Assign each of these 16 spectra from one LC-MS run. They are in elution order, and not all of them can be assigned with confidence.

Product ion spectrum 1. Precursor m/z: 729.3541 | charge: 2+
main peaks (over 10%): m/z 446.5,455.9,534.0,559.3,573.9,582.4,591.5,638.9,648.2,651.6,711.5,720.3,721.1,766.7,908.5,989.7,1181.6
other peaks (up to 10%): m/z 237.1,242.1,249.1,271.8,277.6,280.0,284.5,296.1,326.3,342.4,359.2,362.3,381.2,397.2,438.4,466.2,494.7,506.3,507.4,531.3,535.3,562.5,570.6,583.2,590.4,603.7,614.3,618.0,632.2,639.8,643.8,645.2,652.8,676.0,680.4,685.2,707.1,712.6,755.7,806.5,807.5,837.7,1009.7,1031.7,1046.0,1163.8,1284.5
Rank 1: YLN(deam)GTAADKNYAR
Estimated probability: 95%
Alternatives: -
Molecular formula: C63H96N18O22
Explained intensity: 50%
Ions assigned:
mz,ion
591.5,y11++
720.3,precursor-H2O++
534.0,y10++
908.5,y8+
1181.6,y11+
651.6,y5+
648.2,y12++
766.7,y6+
506.3,y4-NH3+
1009.7,y9+
1031.7,b10-H2O+
1163.8,y11-H2O+
837.7,y7+
507.4,y4-NH3+ M+1

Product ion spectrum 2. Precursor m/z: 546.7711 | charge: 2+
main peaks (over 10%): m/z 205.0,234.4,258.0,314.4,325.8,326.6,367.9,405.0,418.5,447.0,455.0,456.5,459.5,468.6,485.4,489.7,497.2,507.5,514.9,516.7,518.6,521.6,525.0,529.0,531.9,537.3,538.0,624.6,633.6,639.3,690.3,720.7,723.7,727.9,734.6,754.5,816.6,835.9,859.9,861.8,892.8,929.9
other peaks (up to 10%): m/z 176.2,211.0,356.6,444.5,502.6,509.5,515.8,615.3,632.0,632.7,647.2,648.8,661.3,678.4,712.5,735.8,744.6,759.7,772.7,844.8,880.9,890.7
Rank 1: SGLTPC(cam)KDSK
Estimated probability: 90%
Alternatives: -
Molecular formula: C44H77N13O17S
Explained intensity: 26%
Ions assigned:
mz,ion
734.6,y6+
538.0,precursor-H2O++
367.9,y6++
418.5,y7++
234.4,y2+
459.5,y4-H2O+
456.5,b5+
744.6,b7+

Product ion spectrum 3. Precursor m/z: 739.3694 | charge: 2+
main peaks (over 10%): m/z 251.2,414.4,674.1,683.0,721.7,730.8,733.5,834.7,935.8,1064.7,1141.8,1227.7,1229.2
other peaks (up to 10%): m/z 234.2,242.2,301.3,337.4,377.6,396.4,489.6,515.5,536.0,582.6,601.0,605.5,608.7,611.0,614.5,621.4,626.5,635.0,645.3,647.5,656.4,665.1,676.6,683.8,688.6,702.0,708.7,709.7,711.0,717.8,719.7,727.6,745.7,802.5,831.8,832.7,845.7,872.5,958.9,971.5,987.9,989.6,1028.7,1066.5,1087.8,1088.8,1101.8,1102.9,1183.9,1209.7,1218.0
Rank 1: IHYETTGPEIW(kyn)K
Estimated probability: 90%
Alternatives: -
Molecular formula: C68H100N16O21
Explained intensity: 62%
Ions assigned:
mz,ion
1227.7,y10+
683.0,y11++
730.8,precursor-H2O++
1064.7,y9+
251.2,b2+
834.7,y7+
414.4,b3+
1141.8,b10+
733.5,y6+
674.1,y11-H2O++
935.8,y8+
626.5,b5-H2O+
1028.7,b9+
1209.7,y10-H2O+
802.5,b7+
676.6,y5+
337.4,y2+
745.7,b6+
727.6,b6-H2O+
396.4,b3-H2O+

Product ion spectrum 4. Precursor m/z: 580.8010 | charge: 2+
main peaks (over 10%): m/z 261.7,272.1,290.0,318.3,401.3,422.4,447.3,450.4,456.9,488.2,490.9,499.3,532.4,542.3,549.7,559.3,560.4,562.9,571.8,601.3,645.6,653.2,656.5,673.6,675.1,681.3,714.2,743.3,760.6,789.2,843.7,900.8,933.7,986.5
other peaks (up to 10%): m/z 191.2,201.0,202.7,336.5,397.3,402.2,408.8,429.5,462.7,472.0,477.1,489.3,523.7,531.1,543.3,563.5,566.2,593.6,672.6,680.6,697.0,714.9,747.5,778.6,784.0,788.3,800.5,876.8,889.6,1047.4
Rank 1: W(diox)VEILSEPR
Estimated probability: 90%
Alternatives: -
Molecular formula: C52H81N13O17
Explained intensity: 59%
Ions assigned:
mz,ion
488.2,y4+
843.7,y7+
601.3,y5+
272.1,y2+
673.6,b5+
447.3,b3+
560.4,b4+
542.3,b4-H2O+
401.3,y3+
318.3,b2+
571.8,precursor-H2O++
760.6,b6+
422.4,y7++
986.5,b8+
543.3,b4-H2O+ M+1
191.2,a1+
402.2,y3+ M+1
429.5,b3-H2O+
889.6,b7+
472.0,y8++
489.3,y4+ M+1

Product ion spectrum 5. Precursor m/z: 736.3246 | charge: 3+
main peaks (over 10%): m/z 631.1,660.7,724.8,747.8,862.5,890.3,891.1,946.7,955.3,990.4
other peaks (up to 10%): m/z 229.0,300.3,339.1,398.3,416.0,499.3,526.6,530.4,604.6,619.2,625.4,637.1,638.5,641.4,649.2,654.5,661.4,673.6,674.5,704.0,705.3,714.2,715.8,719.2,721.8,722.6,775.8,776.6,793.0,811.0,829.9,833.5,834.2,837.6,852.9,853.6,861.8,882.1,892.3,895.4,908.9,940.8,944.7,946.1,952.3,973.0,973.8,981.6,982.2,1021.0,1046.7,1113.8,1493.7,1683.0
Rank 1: VEAQGGN(deam)GGETFDDGVFDHVR
Estimated probability: 75%
Alternatives: -
Ions assigned:
mz,ion
990.4,y19++
660.7,y19+++
631.1,y18-NH3+++ or y18-H2O+++
890.3,y17++ or b18-H2O++
747.8,y13++
833.5,y15++
775.8,y14++
229.0,b2+
861.8,y16++
852.9,y16-H2O++
1493.7,y13+

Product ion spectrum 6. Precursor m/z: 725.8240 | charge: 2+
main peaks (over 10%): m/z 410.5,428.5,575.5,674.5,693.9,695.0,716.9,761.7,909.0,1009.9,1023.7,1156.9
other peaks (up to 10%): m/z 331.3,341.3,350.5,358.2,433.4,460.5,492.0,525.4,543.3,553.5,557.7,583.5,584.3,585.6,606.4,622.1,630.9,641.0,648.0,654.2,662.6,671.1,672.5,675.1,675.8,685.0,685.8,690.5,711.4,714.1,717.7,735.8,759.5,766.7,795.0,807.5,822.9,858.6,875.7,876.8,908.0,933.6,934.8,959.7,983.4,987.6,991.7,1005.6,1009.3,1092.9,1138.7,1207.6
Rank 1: MM(diox)M(ox)TFSVFPSPK
Estimated probability: 45%
Alternatives: M(diox)MM(ox)TFSVFPSPK (confidence 40%)
Ions assigned under the best match:
mz,ion
761.7,y7+
716.9,precursor-H2O++
575.5,y5+
428.5,y4+
1009.9,y9+
1156.9,y10+
1023.7,b8+
410.5,y4-H2O+
909.0,y8+
674.5,y6+
690.5,b5+
662.6,a5+
1005.6,b8-H2O+
672.5,b5-H2O+
525.4,b4-H2O+
759.5,b6-H2O+
1207.6,b10+
543.3,b4+
858.6,b7-H2O+
991.7,y9-H2O+
1138.7,y10-H2O+

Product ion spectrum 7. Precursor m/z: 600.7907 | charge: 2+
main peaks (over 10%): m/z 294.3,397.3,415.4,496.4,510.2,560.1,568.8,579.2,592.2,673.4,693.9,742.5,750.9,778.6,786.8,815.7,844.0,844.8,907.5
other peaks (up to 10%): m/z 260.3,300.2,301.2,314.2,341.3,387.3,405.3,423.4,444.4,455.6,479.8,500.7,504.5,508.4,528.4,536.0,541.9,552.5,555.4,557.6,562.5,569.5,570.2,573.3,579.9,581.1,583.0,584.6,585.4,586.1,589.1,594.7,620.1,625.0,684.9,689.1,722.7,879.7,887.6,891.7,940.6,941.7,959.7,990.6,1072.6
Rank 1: C(pyrocam)VATLLHEM(ox)K
Estimated probability: 75%
Alternatives: -
Ions assigned:
mz,ion
592.2,precursor-H2O++
560.1,y4+
673.4,y5+
510.2,b5-H2O+
786.8,y6+
397.3,b4-H2O+
294.3,y2+
778.6,b7+
907.5,b8+
415.4,b4+
528.4,b5+
405.3,y3-H2O+
941.7,y8-NH3+
887.6,y7+
423.4,y3+
314.2,b3+
387.3,a4+
940.6,y8-H2O+

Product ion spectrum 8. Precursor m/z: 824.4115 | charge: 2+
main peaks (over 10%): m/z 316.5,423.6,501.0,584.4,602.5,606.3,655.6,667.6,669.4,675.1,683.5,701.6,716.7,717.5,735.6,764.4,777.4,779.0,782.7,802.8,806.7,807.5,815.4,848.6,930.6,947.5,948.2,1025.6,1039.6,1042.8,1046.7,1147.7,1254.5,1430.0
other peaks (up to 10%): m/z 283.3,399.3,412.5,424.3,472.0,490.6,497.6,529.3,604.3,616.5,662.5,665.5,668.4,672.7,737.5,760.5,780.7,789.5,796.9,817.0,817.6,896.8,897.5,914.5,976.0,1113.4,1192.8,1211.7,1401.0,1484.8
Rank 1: YFW(kyn)TVVNQPNFTK
Estimated probability: 90%
Alternatives: -
Molecular formula: C79H110N18O21
Explained intensity: 54%
Taxon: Arabidopsis thaliana
Ions assigned:
mz,ion
848.6,y7+
815.4,precursor-H2O++
947.5,y8+
606.3,y5+
669.4,y11++
701.6,b5+
1046.7,y9+
717.5,y6-NH3+
584.4,b4-H2O+
782.7,b6-H2O+
930.6,y8-NH3+
602.5,b4+
1042.8,b8+
683.5,b5-H2O+
1025.6,b8-NH3+
1147.7,y10+
283.3,a2+
1401.0,b11+
897.5,b7-NH3+
896.8,b7-H2O+
914.5,b7+

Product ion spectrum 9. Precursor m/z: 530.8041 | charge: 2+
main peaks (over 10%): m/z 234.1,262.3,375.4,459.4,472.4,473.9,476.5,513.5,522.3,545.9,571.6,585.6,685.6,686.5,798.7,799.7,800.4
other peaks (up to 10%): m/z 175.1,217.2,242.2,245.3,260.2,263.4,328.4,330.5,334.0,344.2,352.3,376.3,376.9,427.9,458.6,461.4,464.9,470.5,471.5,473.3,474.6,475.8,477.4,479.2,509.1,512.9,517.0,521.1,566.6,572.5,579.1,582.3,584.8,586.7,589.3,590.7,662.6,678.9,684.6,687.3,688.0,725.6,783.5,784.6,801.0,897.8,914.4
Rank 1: NFLTLPN(deam)IK
Estimated probability: 80%
Alternatives: -
Ions assigned:
mz,ion
686.5,y6+
262.3,b2+
799.7,y7+
375.4,y3+ or b3+
571.6,b5-H2O+
472.4,y4+
459.4,b4-NH3+
476.5,b4+
585.6,y5+
473.9,y8++
473.3,y4+ M+1
477.4,b4+ M+1
260.2,y2+
784.6,b7-NH3+
586.7,y5+ M+1
245.3,b2-NH3+

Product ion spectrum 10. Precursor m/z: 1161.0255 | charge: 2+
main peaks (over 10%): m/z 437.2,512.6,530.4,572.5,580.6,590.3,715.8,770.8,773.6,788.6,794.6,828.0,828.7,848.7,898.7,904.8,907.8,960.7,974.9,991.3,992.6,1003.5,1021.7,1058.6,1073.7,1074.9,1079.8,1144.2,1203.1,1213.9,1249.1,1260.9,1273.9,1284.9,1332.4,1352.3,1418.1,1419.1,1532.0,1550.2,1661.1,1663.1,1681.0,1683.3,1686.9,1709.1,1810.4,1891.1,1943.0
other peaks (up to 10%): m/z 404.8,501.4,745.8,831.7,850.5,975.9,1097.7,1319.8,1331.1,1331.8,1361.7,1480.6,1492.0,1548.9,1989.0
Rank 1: M(ox)GINPIMMSAGELESGN(deam)AGEPAK
Estimated probability: 50%
Alternatives: MGINPIM(ox)MSAGELESGN(deam)AGEPAK (confidence 20%)
Ions assigned under the best match:
mz,ion
1073.7,y11+
572.5,y6+
1074.9,y11+ M+1
773.6,b7+
960.7,y10+
831.7,y9+
1361.7,b13+
501.4,y5+
1989.0,b20-H2O+
1548.9,y16+

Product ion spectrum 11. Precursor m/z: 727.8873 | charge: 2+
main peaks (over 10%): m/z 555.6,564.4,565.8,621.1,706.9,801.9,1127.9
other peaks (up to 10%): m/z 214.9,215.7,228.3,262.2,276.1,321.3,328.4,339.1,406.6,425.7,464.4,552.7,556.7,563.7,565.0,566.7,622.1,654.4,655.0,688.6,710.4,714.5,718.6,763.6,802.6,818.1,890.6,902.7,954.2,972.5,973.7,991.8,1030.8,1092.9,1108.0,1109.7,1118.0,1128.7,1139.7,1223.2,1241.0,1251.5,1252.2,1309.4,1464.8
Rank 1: TLLPQTFW(kyn)PYGK
Estimated probability: 90%
Alternatives: -
Molecular formula: C71H103N15O18
Explained intensity: 68%
Ions assigned:
mz,ion
564.4,y9++
1127.9,y9+
621.1,y10++
555.6,y9-H2O++
801.9,b7+ or y6+
654.4,y5+ or b6+
902.7,y7+
1030.8,y8+
328.4,b3+
1241.0,y10+
464.4,y4+
991.8,b8+
1109.7,y9-H2O+

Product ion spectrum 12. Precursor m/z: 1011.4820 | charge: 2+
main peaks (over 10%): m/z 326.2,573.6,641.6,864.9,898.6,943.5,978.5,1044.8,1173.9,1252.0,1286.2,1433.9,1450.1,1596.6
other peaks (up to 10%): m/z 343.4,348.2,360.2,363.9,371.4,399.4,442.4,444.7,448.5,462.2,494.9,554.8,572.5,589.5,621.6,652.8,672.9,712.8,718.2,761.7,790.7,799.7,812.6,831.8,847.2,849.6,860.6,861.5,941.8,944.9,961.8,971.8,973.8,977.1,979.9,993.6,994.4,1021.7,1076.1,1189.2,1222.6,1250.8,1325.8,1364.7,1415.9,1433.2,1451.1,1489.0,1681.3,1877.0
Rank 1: NNLGW(kyn)PYEPFQVPDDVK
Estimated probability: 40%
Alternatives: -
Ions assigned:
mz,ion
1433.9,y12+
978.5,b8+
1044.8,y9+
1173.9,y10+
1450.1,b12+
573.6,y5+
589.5,b5+
812.6,y13++
961.8,b8-NH3+
1415.9,y12-H2O+
1222.6,b10+
849.6,b7+
343.4,y3-H2O+
572.5,b5-NH3+
1451.1,b12+ M+1
399.4,b4+
371.4,a4+

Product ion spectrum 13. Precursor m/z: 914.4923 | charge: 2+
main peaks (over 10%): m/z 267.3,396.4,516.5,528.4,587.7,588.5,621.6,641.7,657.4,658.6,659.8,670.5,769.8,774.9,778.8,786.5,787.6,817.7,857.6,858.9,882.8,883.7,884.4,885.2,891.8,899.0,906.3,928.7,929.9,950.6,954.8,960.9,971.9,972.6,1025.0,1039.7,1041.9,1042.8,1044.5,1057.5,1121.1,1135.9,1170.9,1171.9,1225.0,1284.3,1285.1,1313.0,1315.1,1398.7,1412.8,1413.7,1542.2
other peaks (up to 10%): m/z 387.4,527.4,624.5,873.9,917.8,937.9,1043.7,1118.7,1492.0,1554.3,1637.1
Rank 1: IGTGSELEIAAQAAEVLR
Estimated probability: 99%
Alternatives: -
Molecular formula: C78H134N22O28
Explained intensity: 38%
Ions assigned:
mz,ion
857.6,y8+
928.7,y9+
1042.8,b11+
769.8,b8-H2O+ or y7-NH3+
787.6,b8+
882.8,b9-H2O+
658.6,y6+ or b7+
587.7,y5+
1170.9,y11+ or b12+
1041.9,y10+
1225.0,b13-NH3+
516.5,y4+
786.5,y7+
971.9,b10+
1313.0,b14+
1412.8,y13+
527.4,b6-H2O+
1637.1,b17-NH3+
387.4,y3+
1043.7,b11+ M+1

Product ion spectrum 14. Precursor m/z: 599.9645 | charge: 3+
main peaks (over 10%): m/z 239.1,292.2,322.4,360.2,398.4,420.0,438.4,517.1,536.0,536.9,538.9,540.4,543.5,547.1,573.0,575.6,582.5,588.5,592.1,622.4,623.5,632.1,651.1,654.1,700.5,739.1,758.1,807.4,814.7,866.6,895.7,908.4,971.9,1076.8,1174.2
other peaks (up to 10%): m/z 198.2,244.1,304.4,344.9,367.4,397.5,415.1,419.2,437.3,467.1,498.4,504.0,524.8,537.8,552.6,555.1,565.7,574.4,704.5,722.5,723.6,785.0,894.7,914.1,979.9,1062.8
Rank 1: GILDVC(cam)DAPLVSVDFR and a sodium ion in place of a proton (+21.982 Da), position not fixed by the fragments
Estimated probability: 90%
Alternatives: -
Ions assigned:
mz,ion
758.1,y13++
814.7,y14++
739.1,b14++
1076.8,b10+
623.5,y5+
700.5,y12++
651.1,y11++
588.5,b11++
398.4,b7++
866.6,b8+
322.4,y2+
538.9,b10++
632.1,b12++
722.5,y6+
437.3,y3+
304.4,y2-H2O+
467.1,y8++
498.4,b5+
704.5,y6-H2O+

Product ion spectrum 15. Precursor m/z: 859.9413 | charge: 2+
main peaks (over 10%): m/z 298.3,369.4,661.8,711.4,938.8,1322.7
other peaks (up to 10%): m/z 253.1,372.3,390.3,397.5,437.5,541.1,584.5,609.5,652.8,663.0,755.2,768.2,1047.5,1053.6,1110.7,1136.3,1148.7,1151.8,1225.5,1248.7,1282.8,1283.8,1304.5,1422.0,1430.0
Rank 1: LALVPN(deam)GDPSGLFFDR
Estimated probability: 99%
Alternatives: -
Molecular formula: C79H119N19O24
Explained intensity: 85%
Ions assigned:
mz,ion
661.8,y12++
1322.7,y12+
711.4,y13++
369.4,a4+
938.8,y8+
298.3,b3+
437.5,y3+
1110.7,y10+
609.5,b6+
1053.6,y9+
1304.5,y12-H2O+
397.5,b4+
1282.8,b13+
584.5,y4+
1283.8,b13+ M+1

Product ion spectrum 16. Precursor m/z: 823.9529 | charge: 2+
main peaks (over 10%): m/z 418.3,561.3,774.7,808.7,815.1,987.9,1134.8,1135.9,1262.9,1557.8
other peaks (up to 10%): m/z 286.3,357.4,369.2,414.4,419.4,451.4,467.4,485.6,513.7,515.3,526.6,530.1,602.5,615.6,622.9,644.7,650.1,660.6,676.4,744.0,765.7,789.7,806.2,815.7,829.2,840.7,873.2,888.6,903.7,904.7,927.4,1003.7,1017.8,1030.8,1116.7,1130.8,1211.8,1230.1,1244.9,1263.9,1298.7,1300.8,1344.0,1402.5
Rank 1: VN(deam)GIQFDEVLISLAK
Estimated probability: 90%
Alternatives: -
Molecular formula: C75H123N17O24
Explained intensity: 61%
Ions assigned:
mz,ion
1262.9,y11+
1134.8,y10+
815.1,precursor-H2O++
987.9,y9+
418.3,y4+
774.7,y14++
1135.9,y10+ M+1
1116.7,b10+
904.7,b8+
765.7,y14-H2O++
357.4,a4+
1003.7,b9+
1298.7,b12-H2O+
1244.9,y11-H2O+
644.7,y6+
660.6,b6+
419.4,y4+ M+1
1211.8,b11-H2O+
1263.9,y11+ M+1

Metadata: The sample under study is from Arabidopsis thaliana. The study identifies proteins that associate with the Arabidopsis plasma membrane SNARE SYP132. GFP-SYP132 and the control GPI-GFP were immunoprecipitated with GFP-trap from purified plasma membrane fractions, and the co-purified proteins were identified by LC-MS/MS. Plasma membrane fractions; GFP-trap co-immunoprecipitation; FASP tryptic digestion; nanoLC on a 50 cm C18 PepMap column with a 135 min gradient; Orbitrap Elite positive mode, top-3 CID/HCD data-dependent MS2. The sample: material: plasma membrane fraction, GFP-trap co-immunoprecipitate. Digest: trypsin. Mass spectrometer LTQ Orbitrap Elite, fragmentation CID. Fragment masses are of low resolution, good to about 0.5 m/z.